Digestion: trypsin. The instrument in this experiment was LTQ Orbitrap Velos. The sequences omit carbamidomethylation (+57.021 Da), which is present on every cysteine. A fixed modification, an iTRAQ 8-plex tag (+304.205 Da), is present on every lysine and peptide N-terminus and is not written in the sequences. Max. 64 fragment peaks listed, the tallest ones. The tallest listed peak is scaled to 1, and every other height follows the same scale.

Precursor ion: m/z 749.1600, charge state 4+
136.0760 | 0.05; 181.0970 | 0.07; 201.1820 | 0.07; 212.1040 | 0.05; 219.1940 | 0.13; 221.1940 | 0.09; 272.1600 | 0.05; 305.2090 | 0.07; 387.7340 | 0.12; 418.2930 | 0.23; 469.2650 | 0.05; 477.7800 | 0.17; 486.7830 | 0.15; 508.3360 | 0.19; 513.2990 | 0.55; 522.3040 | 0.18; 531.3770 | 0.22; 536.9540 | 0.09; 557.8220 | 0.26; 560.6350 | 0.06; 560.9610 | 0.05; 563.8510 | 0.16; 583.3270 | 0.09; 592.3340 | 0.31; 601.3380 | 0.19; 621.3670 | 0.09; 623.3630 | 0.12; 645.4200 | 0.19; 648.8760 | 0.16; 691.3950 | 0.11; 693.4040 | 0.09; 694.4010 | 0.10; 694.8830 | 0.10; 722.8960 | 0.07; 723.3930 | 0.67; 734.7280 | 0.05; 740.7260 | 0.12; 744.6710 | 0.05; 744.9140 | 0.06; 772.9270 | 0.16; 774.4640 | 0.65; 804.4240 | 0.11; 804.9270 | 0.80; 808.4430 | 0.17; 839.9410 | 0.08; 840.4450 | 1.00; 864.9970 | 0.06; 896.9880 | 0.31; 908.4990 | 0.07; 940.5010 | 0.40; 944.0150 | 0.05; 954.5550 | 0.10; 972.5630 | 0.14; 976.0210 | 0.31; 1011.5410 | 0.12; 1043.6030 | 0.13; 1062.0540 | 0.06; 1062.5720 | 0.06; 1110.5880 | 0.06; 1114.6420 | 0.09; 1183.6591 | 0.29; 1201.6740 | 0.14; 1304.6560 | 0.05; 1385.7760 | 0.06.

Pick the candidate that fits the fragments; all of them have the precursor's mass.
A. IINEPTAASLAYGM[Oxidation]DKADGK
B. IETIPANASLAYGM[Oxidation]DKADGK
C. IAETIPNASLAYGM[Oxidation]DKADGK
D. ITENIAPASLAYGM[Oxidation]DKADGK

(A)
Matched b and y ions stand at 27 for A, 19 for B, 19 for C and 19 for D.

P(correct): 0.99
What each peak is:
  840.4450 y(10)++
  804.9270 y(9)++
  723.3930 y(8)++
  774.4640 b(4)
  940.5010 y(12)++
  976.0210 y(13)++
  896.9880 y(11)++
  1183.6591 b(9)-H2O
  418.2930 b(1)
  531.3770 b(2)
  645.4200 b(3)
  508.3360 y(2)
  808.4430 y(10)-CH4SO++
  563.8510 y(5)++
  772.9270 y(9)-CH4SO++
  972.5630 b(6)
  1201.6740 b(9)
  1043.6030 b(7)
  1011.5410 y(14)++
  623.3630 y(3)
  740.7260 y(16)+++
  691.3950 y(8)-CH4SO++
  694.8830 y(7)++
  694.4010 y(4)
  954.5550 b(6)-H2O
  1114.6420 b(8)
  621.3670 y(6)++
  536.9540 y(9)+++
  305.2090 cleaved tag
  908.4990 y(12)-CH4SO++
  560.6350 y(10)+++
  1385.7760 b(11)
  1110.5880 y(16)++
  744.9140 parent-NH3++++
  1062.0540 y(15)++
  272.1600 int ASL
  136.0760 imm(Y)
  944.0150 y(13)-CH4SO++